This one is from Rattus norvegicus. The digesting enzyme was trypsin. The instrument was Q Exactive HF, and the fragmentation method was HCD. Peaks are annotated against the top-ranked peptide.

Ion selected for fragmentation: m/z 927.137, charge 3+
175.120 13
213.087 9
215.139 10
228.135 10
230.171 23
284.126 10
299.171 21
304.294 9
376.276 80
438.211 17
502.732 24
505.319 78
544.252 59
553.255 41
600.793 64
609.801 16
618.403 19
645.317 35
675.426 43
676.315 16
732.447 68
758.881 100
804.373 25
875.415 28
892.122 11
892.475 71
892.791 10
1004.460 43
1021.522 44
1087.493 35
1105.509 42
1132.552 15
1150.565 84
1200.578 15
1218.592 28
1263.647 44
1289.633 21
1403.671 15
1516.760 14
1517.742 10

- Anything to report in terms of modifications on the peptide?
  Yes. Modification list: a TMT 6/10/11-plex tag on the N-terminus, carbamidomethylation on C16 and a TMT 6/10/11-plex tag on K21.

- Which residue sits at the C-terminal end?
  Lysine (K)

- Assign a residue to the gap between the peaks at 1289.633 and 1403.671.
  The peaks are 114.038 apart, matching asparagine (N) with residue mass 114.043.

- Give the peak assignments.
  y1 +K(tmt) at 376.276; y2 +E at 505.319; y3 +L at 618.403; y4 +G at 675.426; y5 +G at 732.447; y6 +C(cam) at 892.475; y7 +E at 1021.522; y8 +E at 1150.565; y9 +I at 1263.647; b4 at 676.315; b5 +Q at 804.373; b6 +A at 875.415; b7 +E at 1004.460; b8 +T at 1105.509; b9 +I at 1218.592; b10 +A at 1289.633; b11 +N at 1403.671; b12 +L at 1516.760; y8-H2O at 1132.552; b8-H2O at 1087.493; b9-H2O at 1200.578; internal TI at 215.139; internal NL at 228.135; internal IAN at 299.171; intact tag at 230.171

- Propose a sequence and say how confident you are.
  (tmt)-MAEDQAETIANLIEEC(cam)GGLEK(tmt)
Reliability: almost certain, 99%